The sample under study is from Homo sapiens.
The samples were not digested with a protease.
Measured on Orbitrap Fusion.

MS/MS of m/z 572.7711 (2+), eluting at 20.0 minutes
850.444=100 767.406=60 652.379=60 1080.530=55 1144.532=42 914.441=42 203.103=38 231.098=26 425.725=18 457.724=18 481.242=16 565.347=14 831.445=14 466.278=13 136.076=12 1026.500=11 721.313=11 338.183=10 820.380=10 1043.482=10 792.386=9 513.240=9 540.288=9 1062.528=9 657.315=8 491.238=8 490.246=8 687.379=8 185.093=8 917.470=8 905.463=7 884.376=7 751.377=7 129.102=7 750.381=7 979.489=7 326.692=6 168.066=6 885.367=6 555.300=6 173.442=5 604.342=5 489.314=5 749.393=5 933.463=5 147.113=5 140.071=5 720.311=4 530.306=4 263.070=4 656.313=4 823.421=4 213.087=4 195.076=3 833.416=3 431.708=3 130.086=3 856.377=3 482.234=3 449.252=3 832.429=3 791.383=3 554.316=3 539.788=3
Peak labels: y2 +RY 338.183, y3 +K 466.278, y4 +V 565.347, y5 +S 652.379, y5 2+ 326.692, y6 +D 767.406, y7 +M[+15.9949] 914.441, y7 2+ 457.724, y8 +E 1043.482, b2 +TE 231.098, b8 2+ 482.234, y3-NH3 449.252, y6-H2O 749.393, y6-NH3 750.381, y7-CH4SO 850.444, y7-CH4SO 2+ 425.725, y8-CH4SO 979.489, y8-H2O 2+ 513.240, b2-H2O 213.087, a2 203.103, precursor 1144.532, int M[+15.9949]D 263.070, Y immonium 136.076
Assignment: TEM[+15.9949]DSVKRY
Estimated confidence: 99%
Modified residues: oxidation on M3
Formula: C47H77N13O18S
Precursor error: +4.0 ppm
Matched intensity: 62%
Protein: Epiplakin (EPPK1, P58107)
Measured neutral mass: 1143.528 Da
Stretches of unproven order: none